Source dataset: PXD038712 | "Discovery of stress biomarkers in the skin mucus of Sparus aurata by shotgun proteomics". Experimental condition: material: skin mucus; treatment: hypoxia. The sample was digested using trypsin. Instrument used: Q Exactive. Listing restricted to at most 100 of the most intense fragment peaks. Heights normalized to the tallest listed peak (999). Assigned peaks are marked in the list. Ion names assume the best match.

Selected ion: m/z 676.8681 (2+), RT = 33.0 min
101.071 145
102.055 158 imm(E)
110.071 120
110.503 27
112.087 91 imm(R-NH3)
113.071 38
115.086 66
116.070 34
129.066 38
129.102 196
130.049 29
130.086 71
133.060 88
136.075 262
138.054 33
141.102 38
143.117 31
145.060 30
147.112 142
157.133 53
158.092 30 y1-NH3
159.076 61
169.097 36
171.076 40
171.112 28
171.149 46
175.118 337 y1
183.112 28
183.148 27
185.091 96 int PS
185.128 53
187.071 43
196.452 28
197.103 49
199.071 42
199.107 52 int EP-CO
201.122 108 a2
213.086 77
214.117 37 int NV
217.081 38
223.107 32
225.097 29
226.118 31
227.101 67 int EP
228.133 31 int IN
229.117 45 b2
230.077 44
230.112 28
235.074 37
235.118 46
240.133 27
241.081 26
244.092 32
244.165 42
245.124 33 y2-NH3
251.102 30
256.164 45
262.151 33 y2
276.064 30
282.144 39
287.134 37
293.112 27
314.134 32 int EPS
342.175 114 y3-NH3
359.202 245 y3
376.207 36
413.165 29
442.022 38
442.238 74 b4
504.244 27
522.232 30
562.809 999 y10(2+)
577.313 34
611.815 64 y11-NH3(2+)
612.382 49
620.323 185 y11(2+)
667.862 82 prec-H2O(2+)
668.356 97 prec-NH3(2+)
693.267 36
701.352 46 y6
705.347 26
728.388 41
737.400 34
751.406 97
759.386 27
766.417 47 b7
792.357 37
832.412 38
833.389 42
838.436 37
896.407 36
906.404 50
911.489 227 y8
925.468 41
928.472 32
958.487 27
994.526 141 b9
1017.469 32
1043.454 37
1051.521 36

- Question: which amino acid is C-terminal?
  R (arginine).

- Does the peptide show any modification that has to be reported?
  Yes, modified as follows: deamidation on N2.

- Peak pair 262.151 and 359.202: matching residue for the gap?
  gap=97.051; residue=proline (P); residue mass=97.053

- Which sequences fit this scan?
  LN(+0.98)GRPINVEPSR, probability 0.99